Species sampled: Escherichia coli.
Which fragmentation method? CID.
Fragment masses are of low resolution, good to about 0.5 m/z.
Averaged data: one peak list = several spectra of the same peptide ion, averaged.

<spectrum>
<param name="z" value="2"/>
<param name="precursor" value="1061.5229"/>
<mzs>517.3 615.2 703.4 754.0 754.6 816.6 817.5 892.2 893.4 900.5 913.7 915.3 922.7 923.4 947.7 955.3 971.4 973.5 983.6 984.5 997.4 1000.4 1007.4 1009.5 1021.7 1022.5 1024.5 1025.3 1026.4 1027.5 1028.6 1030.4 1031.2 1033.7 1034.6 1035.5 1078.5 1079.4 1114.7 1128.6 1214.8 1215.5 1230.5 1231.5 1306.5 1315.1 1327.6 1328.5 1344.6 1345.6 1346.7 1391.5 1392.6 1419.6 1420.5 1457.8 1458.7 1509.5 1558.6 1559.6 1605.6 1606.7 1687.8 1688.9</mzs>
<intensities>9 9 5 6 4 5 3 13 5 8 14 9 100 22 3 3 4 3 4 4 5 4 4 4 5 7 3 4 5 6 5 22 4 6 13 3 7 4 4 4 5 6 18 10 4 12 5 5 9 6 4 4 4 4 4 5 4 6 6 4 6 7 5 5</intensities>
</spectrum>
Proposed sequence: YDRETLNWPMIGEQLTR, firm
Formula: C93H144N26O29S | Calculated monoisotopic mass: 2121.0313 Da | Explained intensity: 53% | From protein: Histidine biosynthesis bifunctional protein HisB (hisB, P06987) | Protein's organism: Escherichia coli
Identified fragments:
y15++ 922.7
y10 1230.5
y15-H2O++ 913.7
b7 892.2
y10 13C 1231.5
y4 517.3
y11 1344.6
b13 13C 1606.7
b8 1078.5
y9-NH3 1027.5
y11 13C 1345.6
y13 1558.6
b13 1605.6
y14 13C 1688.9
y6 703.4
y9-H2O 1026.4
y9-NH3 13C 1028.6
y14 1687.8
y11-NH3 13C 1328.5
y11-NH3 1327.6
y13 13C 1559.6
b8 13C 1079.4
b11 1419.6
b10 1306.5
b11 13C 1420.5